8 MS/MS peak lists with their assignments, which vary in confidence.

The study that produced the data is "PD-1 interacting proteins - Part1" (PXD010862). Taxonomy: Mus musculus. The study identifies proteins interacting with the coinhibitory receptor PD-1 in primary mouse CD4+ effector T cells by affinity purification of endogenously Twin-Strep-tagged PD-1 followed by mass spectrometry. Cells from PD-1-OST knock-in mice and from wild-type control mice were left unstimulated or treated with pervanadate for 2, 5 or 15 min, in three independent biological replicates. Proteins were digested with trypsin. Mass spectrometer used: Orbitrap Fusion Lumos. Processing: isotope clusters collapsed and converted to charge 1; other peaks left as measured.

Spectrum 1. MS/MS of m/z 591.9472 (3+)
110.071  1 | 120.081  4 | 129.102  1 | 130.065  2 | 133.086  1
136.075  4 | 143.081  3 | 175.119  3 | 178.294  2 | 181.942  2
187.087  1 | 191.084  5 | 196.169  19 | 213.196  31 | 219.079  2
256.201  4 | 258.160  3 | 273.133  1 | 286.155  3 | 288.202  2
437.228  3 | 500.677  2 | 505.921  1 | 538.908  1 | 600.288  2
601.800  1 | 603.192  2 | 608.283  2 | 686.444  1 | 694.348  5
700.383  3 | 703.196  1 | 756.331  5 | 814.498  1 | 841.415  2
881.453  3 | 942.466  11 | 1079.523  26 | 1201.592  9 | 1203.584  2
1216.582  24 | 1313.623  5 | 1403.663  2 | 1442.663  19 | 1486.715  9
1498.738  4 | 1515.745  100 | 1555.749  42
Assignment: no peptide assigned

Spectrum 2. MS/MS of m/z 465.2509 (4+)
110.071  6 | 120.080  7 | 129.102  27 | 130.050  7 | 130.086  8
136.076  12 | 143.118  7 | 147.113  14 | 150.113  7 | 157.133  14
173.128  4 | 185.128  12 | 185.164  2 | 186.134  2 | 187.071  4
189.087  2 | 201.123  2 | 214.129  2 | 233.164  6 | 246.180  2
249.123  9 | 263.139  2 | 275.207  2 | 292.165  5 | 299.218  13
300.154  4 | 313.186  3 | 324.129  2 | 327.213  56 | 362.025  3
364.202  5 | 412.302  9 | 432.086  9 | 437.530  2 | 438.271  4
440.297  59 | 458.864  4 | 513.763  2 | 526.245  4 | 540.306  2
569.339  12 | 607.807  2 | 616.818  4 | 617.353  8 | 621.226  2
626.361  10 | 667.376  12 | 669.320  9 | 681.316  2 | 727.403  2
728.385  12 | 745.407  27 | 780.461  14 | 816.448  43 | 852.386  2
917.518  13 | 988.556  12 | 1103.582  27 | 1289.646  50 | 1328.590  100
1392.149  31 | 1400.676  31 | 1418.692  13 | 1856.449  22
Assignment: [+57.0215]-RLLEGEDAHLTQYKK
Reliability: 0.90
Next best: none in contention
Elemental formula: C81H132N24O26 | Intensity explained: 53% | Cleavages seen: 13 of 14 | Protein's organism: Homo sapiens
Interpreted peaks:
110.071	immonium H
129.102	y1-H2O
130.086	y1-NH3
136.076	immonium Y
147.113	y1
186.134	a1
187.071	int. EG
214.129	b1
275.207	y2
292.165	int. YK
299.218	a2
300.154	int. LEG
324.129	int. DAH
327.213	b2
412.302	a3
438.271	y3
440.297	b3
569.339	b4
607.807	y10-H2O²⁺
616.818	y10²⁺
626.361	b5
667.376	y5
780.461	y6
917.518	y7
988.556	y8
1103.582	y9
1289.646	y11
1400.676	y12-H2O
1418.692	y12

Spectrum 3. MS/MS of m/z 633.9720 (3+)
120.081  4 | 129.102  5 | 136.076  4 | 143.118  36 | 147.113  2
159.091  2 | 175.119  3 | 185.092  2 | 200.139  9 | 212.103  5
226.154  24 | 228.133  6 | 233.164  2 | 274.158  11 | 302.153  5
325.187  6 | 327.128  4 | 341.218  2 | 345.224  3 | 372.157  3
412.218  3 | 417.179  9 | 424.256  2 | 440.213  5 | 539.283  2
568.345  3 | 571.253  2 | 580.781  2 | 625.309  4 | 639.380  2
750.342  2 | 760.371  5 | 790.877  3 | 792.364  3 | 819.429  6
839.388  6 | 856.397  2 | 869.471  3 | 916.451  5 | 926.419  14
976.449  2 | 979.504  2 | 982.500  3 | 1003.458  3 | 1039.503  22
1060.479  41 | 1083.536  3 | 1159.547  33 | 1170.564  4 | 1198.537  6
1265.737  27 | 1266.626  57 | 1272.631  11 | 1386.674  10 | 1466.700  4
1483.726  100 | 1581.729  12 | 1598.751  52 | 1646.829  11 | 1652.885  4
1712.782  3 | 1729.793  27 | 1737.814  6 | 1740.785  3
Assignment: [+57.0215]-IMDPNIVGNEHYDVAR
Reliability: 0.80
Next best: IM[+57.0215]DPNIVGNEHYDVAR (0.05); something else (0.15)
Localization is not certain.
Protein's organism: Mus musculus
Interpreted peaks for the leading candidate:
136.076	immonium Y
143.118	a1
175.119	y1
200.139	int. NI-CO
212.103	int. PN
228.133	int. NI
274.158	a2
302.153	b2
325.187	int. PNI
327.128	int. DPN
345.224	y3
417.179	b3
424.256	int. PNIV
440.213	int. DPNI
760.371	y6
790.877	y14-H2O²⁺
856.397	y15-H2O²⁺
1003.458	y8
1060.479	y9
1159.547	y10
1272.631	y11
1386.674	y12
1466.700	y13-NH3
1483.726	y13
1581.729	y14-NH3
1598.751	y14
1729.793	y15

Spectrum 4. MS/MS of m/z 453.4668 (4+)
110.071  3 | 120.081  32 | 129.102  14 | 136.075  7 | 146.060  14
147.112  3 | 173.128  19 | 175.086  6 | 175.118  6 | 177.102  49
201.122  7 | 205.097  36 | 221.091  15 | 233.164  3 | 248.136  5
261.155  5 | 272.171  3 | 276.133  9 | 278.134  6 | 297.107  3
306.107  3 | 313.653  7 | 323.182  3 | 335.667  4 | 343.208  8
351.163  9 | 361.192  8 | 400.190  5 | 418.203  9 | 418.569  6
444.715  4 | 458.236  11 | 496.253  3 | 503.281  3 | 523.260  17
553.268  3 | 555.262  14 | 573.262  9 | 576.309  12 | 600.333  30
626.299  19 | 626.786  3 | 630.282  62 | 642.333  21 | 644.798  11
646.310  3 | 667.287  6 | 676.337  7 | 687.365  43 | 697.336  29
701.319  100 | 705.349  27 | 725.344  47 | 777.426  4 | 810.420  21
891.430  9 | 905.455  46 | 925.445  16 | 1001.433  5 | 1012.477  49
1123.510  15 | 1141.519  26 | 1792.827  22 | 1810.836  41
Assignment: KH[+57.0215]EAFESDLAAHQDR
Reliability: 0.70
Next best: something else (0.30)
Interpreted peaks:
110.071	immonium H
120.081	immonium F
175.118	y1
278.134	y4²⁺
313.653	y5²⁺
323.182	b2
335.667	b5²⁺
400.190	b6²⁺
418.203	y3
523.260	b4
555.262	y4
626.299	y5
644.798	y11²⁺
697.336	y6
810.420	y7
925.445	y8
1001.433	b8
1012.477	y9
1123.510	y10-H2O
1141.519	y10
1810.836	parent

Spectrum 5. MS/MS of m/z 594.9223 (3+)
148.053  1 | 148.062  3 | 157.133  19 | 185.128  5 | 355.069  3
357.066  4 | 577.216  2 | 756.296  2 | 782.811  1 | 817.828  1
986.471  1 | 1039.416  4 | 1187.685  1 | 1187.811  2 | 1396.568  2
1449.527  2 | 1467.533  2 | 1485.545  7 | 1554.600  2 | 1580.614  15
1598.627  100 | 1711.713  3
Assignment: AISDELDHALNDMTSI with a calcium ion in place of two protons (+37.947 Da); the site is not settled
Reliability: 0.40
Next best: something else (0.60)
Interpreted peaks:
157.133	a2
185.128	b2
756.296	y13²⁺
782.811	b14²⁺
1039.416	y9
1396.568	y12
1580.614	y14-H2O
1598.627	y14
1711.713	y15

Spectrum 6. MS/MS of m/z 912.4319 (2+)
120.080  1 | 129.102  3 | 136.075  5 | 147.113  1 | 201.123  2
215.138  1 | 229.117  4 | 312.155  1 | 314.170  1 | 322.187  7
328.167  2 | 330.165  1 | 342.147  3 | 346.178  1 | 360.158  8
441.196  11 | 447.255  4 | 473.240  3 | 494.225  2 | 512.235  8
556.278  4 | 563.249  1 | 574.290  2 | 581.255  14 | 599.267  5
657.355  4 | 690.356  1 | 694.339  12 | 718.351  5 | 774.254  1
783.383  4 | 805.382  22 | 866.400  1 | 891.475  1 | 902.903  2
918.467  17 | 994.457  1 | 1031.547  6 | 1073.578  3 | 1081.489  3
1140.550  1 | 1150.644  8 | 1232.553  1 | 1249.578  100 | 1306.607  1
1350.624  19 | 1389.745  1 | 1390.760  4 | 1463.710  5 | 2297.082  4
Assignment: EVMLTPASQNDLSDFR as its M+1 isotope
Reliability: 0.90
Next best: none in contention
Elemental formula: C77H123N21O28S | Intensity explained: 52% | Cleavages seen: 8 of 15 | Protein's organism: Mus musculus
Interpreted peaks:
120.080	immonium F
201.123	a2
215.138	int. LT
229.117	b2
322.187	y2
328.167	int. MLT-H2O
342.147	b3-H2O
346.178	int. MLT
360.158	b3
473.240	b4
556.278	b5-H2O
574.290	b5
866.400	y7
994.457	y8
1081.489	y9
1232.553	y11-NH3
1249.578	y11
1350.624	y12
1463.710	y13

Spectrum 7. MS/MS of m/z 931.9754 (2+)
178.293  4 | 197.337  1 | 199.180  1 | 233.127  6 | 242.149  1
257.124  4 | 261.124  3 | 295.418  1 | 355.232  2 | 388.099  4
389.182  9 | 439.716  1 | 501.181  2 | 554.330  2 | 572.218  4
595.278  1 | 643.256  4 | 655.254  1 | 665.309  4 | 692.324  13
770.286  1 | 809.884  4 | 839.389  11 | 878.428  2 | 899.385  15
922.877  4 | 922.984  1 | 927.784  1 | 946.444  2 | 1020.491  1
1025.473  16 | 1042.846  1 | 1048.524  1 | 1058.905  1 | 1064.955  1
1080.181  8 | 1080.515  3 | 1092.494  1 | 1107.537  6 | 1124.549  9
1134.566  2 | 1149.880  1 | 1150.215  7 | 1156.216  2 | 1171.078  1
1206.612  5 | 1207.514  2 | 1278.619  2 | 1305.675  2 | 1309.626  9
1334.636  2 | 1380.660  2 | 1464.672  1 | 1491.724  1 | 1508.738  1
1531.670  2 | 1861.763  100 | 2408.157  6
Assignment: IIQQAGQVWFPDS[+27.9949]AFK
Reliability: 0.85
Next best: something else (0.15)
Elemental formula: C88H127N21O24 | Intensity explained: 27% | Cleavages seen: 8 of 15 | Protein's organism: Mus musculus
Interpreted peaks:
199.180	a2
257.124	int. QAG
355.232	b3
554.330	b5
595.278	y5
692.324	y6
809.884	y14-H2O²⁺
839.389	y7
922.984	parent-H2O²⁺
1025.473	y8
1107.537	y9-NH3
1124.549	y9
1309.626	y11
1380.660	y12
1508.738	y13

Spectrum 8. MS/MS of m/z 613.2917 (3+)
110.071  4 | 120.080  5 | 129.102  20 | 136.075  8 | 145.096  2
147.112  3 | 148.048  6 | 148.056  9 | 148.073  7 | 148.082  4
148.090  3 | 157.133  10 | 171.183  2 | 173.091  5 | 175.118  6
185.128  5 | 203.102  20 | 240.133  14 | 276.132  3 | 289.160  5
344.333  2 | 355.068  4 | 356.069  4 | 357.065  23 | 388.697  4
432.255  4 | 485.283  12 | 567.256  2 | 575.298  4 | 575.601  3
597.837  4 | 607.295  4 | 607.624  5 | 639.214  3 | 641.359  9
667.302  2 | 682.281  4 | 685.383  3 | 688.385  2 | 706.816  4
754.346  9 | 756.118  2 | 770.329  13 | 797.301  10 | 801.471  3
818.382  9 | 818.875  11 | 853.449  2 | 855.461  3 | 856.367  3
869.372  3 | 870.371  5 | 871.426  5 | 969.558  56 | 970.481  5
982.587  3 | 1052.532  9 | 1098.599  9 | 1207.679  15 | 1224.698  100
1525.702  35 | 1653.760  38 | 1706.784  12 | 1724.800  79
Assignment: no peptide assigned